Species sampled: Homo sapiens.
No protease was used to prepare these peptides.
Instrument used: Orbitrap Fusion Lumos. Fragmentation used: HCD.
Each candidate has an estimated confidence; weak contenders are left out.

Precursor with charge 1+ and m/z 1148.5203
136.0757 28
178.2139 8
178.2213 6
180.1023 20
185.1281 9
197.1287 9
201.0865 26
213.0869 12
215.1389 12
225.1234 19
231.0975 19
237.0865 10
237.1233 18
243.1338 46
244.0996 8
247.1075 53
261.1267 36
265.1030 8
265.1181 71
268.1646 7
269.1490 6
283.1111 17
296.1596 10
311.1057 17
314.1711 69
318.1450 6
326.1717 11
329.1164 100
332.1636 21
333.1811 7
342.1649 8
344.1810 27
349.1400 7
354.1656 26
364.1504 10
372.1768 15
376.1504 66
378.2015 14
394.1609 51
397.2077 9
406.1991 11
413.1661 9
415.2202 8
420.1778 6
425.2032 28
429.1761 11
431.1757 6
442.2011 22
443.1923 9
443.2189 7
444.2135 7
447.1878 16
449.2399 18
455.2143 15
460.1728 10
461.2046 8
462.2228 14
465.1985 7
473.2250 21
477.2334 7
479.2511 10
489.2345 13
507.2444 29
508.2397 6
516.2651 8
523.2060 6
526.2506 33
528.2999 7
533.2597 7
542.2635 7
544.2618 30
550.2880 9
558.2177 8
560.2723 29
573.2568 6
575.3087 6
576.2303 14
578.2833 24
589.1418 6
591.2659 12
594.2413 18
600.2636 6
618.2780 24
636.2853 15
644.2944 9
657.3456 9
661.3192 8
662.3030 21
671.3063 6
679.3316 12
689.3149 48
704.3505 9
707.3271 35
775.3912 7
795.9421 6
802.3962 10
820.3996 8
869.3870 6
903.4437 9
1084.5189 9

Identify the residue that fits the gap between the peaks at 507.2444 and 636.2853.
It works out to 129.0409, which fits glutamate (E) (residue mass 129.0426).

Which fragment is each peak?
329.1164 (y_2 +M[+15.9949]Y) | 442.2011 (y_3 +I) | 265.1181 (b_2 +YT) | 394.1609 (b_3 +E) | 507.2444 (b_4 +L) | 636.2853 (b_5 +E) | 707.3271 (b_6 +A) | 311.1057 (y_2-H2O) | 378.2015 (y_3-CH4SO) | 449.2399 (y_4-CH4SO) | 578.2833 (y_5-CH4SO) | 489.2345 (b_4-H2O) | 618.2780 (b_5-H2O) | 689.3149 (b_6-H2O) | 802.3962 (b_7-H2O) | 903.4437 (b_8-CH4SO) | 237.1233 (a_2) | 479.2511 (a_4) | 679.3316 (a_6) | 1084.5189 (prec-CH4SO) | 296.1596 (internal LEA-H2O) | 314.1711 (internal LEA) | 326.1717 (internal TEL-H2O) | 332.1636 (internal AIM[+15.9949]) | 344.1810 (internal TEL) | 354.1656 (internal ELE-H2O) | 372.1768 (internal ELE) | 461.2046 (internal EAIM[+15.9949]) | 473.2250 (internal TELE) | 136.0757 (imm(Y))

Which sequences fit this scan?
{"YTELEAIM[+15.9949]Y": 0.99}

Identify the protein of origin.
Peroxisomal multifunctional enzyme type 2 (HSD17B4, P51659), residues 339 to 347.

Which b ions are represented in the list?
b2, b3, b4, b5 and b6.

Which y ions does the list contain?
y2 and y3.

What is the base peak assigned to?
That peak, m/z 329.1164, is y_2: the last 2 residues (MY), charge 1+.